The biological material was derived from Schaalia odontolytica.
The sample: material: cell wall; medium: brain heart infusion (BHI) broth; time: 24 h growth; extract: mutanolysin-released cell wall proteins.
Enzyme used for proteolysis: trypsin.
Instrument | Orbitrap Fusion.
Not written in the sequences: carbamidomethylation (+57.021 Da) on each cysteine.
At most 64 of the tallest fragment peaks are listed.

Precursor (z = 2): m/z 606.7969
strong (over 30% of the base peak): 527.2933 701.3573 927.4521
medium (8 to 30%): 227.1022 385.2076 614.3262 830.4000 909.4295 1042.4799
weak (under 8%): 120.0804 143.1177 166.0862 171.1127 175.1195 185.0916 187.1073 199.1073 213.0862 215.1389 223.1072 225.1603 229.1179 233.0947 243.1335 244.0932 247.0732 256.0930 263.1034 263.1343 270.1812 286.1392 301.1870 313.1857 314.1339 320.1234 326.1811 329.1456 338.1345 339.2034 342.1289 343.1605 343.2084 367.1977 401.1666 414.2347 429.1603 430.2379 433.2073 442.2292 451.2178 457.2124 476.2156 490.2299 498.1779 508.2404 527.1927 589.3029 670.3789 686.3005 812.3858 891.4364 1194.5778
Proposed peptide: GLDPESSPSPAR, probability 0.99
Formula: C50H81N15O20; Error: +0.8 ppm; Intensity explained: 76%; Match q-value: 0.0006; Precursor neutral mass: 1211.579 Da; Residues whose order the peaks leave open: G1-L2, P10-A11
Fragment matches:
143.1177	a2
171.1127	b2
175.1195	y1
185.0916	internal-SP
199.1073	internal-PE-CO
213.0862	internal-DP
227.1022	internal-PE
229.1179	internal-LD
286.1392	b3
314.1339	internal-PES
326.1811	y3-NH3
342.1289	internal-DPE
343.2084	y3
401.1666	internal-PESS
429.1603	internal-DPES
430.2379	y4
527.2933	y5
614.3262	y6
686.3005	b7
701.3573	y7
812.3858	y8-H2O
830.4000	y8
927.4521	y9
1042.4799	y10